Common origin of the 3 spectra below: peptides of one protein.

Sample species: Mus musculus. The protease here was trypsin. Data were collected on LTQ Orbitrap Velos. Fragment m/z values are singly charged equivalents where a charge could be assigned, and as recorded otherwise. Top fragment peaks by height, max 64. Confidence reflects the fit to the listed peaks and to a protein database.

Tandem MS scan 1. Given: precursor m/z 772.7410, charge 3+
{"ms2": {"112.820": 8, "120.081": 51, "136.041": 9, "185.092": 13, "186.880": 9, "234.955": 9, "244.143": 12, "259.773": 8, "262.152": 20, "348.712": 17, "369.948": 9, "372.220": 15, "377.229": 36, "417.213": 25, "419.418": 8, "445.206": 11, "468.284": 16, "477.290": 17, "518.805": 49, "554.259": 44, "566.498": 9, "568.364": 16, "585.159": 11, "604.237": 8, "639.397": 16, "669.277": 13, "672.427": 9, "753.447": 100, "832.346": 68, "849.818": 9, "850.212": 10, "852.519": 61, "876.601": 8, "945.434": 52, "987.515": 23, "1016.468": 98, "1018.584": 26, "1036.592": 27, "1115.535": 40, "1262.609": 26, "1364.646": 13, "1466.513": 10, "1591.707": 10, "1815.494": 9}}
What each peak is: {"y2 +SR": 262.152, "y4 +YE": 554.259, "y5 +D": 669.277, "y6 +Y": 832.346, "y7 +L": 945.434, "y8 +A": 1016.468, "y9 +V": 1115.535, "y10 +F": 1262.609, "b4": 568.364, "b5 +A": 639.397, "b7 +GG": 753.447, "b8 +V": 852.519, "y2-H2O": 244.143, "b10-H2O": 1036.592, "Imm-F": 120.081}
Best candidate: (tmt)-AGPLAGGVTTFVALYDYESR
Posterior probability: 99%

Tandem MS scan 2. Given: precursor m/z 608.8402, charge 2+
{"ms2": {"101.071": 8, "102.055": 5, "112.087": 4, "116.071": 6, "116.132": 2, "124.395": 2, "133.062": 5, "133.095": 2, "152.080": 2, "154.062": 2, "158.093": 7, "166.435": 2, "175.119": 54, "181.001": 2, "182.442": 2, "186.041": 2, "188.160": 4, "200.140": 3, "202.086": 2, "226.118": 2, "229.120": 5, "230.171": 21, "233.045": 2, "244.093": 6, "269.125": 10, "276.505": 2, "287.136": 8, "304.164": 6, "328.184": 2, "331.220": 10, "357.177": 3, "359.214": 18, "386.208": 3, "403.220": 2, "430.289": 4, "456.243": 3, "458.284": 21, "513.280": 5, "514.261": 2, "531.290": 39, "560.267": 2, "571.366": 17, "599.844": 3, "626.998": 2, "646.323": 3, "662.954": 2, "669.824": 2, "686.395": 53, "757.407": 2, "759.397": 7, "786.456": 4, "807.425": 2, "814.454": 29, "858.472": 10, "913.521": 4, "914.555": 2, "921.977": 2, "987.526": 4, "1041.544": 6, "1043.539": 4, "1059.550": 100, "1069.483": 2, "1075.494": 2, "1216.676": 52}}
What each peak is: {"y1 +R": 175.119, "y2 +E": 304.164, "y4 +QV": 531.290, "y5 +D": 646.323, "y6 +L": 759.397, "y7 +V": 858.472, "b1 +(tmt)-E": 359.214, "b2 +V": 458.284, "b3 +L": 571.366, "b4 +D": 686.395, "b5 +Q": 814.454, "b6 +V": 913.521, "y1-NH3": 158.093, "y2-NH3": 287.136, "y3-NH3": 386.208, "y4-H2O": 513.280, "y4-NH3": 514.261, "a1": 331.220, "a2": 430.289, "a5": 786.456, "parent-H2O++": 599.844, "parent": 1216.676, "LD internal": 229.120, "DQ internal": 244.093, "LDQ internal": 357.177, "Imm-Q": 101.071, "Imm-E": 102.055, "Imm-R-NH3": 112.087, "cleaved tag": 230.171}
Best candidate: (tmt)-EVLDQVER
Posterior probability: 99%

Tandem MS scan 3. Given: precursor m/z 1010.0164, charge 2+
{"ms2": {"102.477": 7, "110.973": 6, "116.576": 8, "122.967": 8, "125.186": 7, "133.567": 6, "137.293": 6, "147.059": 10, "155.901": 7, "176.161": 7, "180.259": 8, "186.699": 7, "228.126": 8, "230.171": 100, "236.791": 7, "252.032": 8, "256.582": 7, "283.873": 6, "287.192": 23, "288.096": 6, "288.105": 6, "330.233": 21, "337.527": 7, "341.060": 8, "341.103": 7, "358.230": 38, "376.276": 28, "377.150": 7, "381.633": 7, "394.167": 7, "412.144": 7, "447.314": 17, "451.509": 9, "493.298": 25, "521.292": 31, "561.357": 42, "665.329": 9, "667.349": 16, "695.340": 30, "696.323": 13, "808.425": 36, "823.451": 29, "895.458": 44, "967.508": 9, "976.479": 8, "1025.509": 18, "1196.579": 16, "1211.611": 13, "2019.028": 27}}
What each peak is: {"y1 +K(tmt)": 376.276, "y2 +A": 447.314, "y3 +N": 561.357, "y5 +FD": 823.451, "y7 +SD": 1025.509, "y9 +SV": 1211.611, "b1 +(tmt)-G": 287.192, "b2 +A": 358.230, "b3 +Y": 521.292, "b4 +C(pam)": 695.340, "b5 +L": 808.425, "b6 +S": 895.458, "b9 +VSD": 1196.579, "a2": 330.233, "a3": 493.298, "a4": 667.349, "parent": 2019.028, "cleaved tag": 230.171}
Best candidate: (tmt)-GAYC(pam)LSVSDFDNAK(tmt)
Posterior probability: 99%

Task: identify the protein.
Proto-oncogene tyrosine-protein kinase Src (Src, P05480).

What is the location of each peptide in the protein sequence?
AGPLAGGVTTFVALYDYESR (78-97), GAYCLSVSDFDNAK (184-197), EVLDQVER (472-479).

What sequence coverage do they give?
42 of 535 residues (8%).